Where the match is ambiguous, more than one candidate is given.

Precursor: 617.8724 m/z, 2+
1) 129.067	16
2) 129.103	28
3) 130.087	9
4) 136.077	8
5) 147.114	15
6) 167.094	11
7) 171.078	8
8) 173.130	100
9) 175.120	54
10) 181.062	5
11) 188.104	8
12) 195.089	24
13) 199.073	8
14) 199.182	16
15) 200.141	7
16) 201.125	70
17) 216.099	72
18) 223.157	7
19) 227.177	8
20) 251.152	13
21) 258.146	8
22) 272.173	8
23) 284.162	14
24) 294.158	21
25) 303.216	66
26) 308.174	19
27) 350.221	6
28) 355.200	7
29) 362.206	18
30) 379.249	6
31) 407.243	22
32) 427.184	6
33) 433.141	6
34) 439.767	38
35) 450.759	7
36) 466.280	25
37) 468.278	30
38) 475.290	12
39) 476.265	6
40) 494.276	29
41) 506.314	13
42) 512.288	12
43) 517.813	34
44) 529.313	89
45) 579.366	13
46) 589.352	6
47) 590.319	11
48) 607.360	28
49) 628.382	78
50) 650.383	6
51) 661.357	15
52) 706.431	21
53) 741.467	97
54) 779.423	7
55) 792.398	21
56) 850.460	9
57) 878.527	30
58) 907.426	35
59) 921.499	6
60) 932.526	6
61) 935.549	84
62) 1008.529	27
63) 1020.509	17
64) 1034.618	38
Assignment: SIVGHLVPEKR, 99%
Mods: none | Formula: C55H95N17O15 | Intensity explained: 71% | Precursor neutral mass: 1233.730 Da | Specificity: one end was not made by the enzyme | Order taken from the database: S1-I2, P8-E9
Fragment ions:
1) 129.067	16 "?"
2) 129.103	28 "?"
3) 130.087	9 "?"
4) 136.077	8 "?"
5) 147.114	15 "?"
6) 167.094	11 "int. GH-CO"
7) 171.078	8 "?"
8) 173.130	100 "a2+"
9) 175.120	54 "y1+"
10) 181.062	5 "?"
11) 188.104	8 "?"
12) 195.089	24 "int. GH"
13) 199.073	8 "?"
14) 199.182	16 "?"
15) 200.141	7 "?"
16) 201.125	70 "b2+"
17) 216.099	72 "?"
18) 223.157	7 "int. HL-CO"
19) 227.177	8 "?"
20) 251.152	13 "int. HL"
21) 258.146	8 "int. EK"
22) 272.173	8 "?"
23) 284.162	14 "?"
24) 294.158	21 "int. VGH"
25) 303.216	66 "y2+"
26) 308.174	19 "int. GHL"
27) 350.221	6 "int. HLV"
28) 355.200	7 "int. PEK"
29) 362.206	18 "?"
30) 379.249	6 "?"
31) 407.243	22 "int. IVGH"
32) 427.184	6 "?"
33) 433.141	6 "?"
34) 439.767	38 "y7++"
35) 450.759	7 "?"
36) 466.280	25 "a5+"
37) 468.278	30 "y8++"
38) 475.290	12 "?"
39) 476.265	6 "b5-H2O+"
40) 494.276	29 "b5+"
41) 506.314	13 "?"
42) 512.288	12 "y4-NH3+"
43) 517.813	34 "y9++"
44) 529.313	89 "y4+"
45) 579.366	13 "a6+"
46) 589.352	6 "b6-H2O+"
47) 590.319	11 "?"
48) 607.360	28 "b6+"
49) 628.382	78 "y5+"
50) 650.383	6 "?"
51) 661.357	15 "?"
52) 706.431	21 "b7+"
53) 741.467	97 "y6+"
54) 779.423	7 "?"
55) 792.398	21 "?"
56) 850.460	9 "?"
57) 878.527	30 "y7+"
58) 907.426	35 "?"
59) 921.499	6 "?"
60) 932.526	6 "b9+"
61) 935.549	84 "y8+"
62) 1008.529	27 "?"
63) 1020.509	17 "?"
64) 1034.618	38 "y9+"

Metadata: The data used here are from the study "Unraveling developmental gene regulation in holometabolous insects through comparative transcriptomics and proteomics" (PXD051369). The origin of the sample is Bombyx mori. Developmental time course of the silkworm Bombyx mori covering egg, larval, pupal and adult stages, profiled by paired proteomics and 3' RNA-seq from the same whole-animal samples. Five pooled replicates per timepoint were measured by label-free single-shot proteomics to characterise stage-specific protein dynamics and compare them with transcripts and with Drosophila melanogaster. Enzyme used for proteolysis: trypsin. These are HCD spectra acquired on Orbitrap Exploris 480.